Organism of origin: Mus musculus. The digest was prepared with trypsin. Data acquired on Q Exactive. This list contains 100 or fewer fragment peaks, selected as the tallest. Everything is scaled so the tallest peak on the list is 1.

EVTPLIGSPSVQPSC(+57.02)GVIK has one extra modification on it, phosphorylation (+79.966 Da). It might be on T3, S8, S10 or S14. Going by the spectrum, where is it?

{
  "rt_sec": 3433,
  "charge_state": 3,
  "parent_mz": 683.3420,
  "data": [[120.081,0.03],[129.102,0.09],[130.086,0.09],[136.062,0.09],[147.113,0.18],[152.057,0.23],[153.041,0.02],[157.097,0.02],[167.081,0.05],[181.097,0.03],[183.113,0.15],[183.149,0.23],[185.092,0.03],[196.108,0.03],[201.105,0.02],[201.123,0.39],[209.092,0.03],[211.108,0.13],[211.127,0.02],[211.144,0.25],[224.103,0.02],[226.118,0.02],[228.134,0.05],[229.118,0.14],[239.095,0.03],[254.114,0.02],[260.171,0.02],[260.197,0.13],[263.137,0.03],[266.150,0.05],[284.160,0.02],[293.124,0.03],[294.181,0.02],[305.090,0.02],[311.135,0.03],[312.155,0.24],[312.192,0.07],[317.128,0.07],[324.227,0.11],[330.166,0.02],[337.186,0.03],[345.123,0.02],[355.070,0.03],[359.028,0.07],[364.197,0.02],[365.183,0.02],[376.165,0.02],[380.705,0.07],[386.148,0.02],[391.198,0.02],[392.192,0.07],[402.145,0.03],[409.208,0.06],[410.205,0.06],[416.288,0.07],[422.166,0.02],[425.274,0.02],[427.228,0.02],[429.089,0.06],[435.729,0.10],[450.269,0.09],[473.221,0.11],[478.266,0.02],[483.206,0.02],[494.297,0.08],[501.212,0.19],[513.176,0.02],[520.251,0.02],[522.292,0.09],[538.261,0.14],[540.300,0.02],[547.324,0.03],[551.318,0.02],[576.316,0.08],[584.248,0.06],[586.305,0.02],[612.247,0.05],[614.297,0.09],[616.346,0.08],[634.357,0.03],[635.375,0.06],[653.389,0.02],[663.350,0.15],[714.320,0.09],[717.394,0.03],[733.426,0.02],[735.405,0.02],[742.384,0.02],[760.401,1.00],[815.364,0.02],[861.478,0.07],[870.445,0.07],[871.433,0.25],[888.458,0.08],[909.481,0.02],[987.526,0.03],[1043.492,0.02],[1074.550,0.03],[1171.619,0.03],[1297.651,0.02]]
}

The signal assigned to y11(2+) at 586.305, y10 at 1074.550 and y11 at 1171.619 is compatible with S8 and not with S10. Modification at S8 explains b3 at 330.166, b5 at 540.300 and b6 at 653.389; modification at T3 does not. y6 at 663.350, y7 at 760.401 and y8 at 888.458 will fit S8 but will not fit S14. So it is S8: EVTPLIGS(+79.97)PSVQPSC(+57.02)GVIK.

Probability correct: 0.99
Matched peaks:
  147.113 y1
  260.197 y2
  416.288 y4
  576.316 y5
  663.350 y6
  760.401 y7
  380.705 y7(2+)
  888.458 y8
  987.526 y9
  1074.550 y10
  1171.619 y11
  586.305 y11(2+)
  229.118 b2
  330.166 b3
  540.300 b5
  653.389 b6
  129.102 y1-H2O
  130.086 y1-NH3
  742.384 y7-H2O
  870.445 y8-H2O
  871.433 y8-NH3
  435.729 y8-H2O(2+)
  1297.651 y13-H3PO4
  861.478 y17-H3PO4(2+)
  211.108 b2-H2O
  312.155 b3-H2O
  409.208 b4-H2O
  522.292 b5-H2O
  635.375 b6-H2O
  1043.492 b10-H2O
  201.123 a2
  157.097 int. GV
  167.081 int. PS-H2O
  183.149 int. PL-CO
  185.092 int. PS
  211.144 int. PL
  226.118 int. QP
  228.134 int. VQ
  266.150 int. PSV-H2O
  284.160 int. PSV
  294.181 int. TPL-H2O
  305.090 int. SC(+57.02)G
  312.192 int. TPL
  317.128 int. C(+57.02)GV
  324.227 int. PLI
  345.123 int. PSC(+57.02)
  402.145 int. PSC(+57.02)G
  425.274 int. TPLI
  501.212 int. PSC(+57.02)GV
  614.297 int. PSC(+57.02)GVI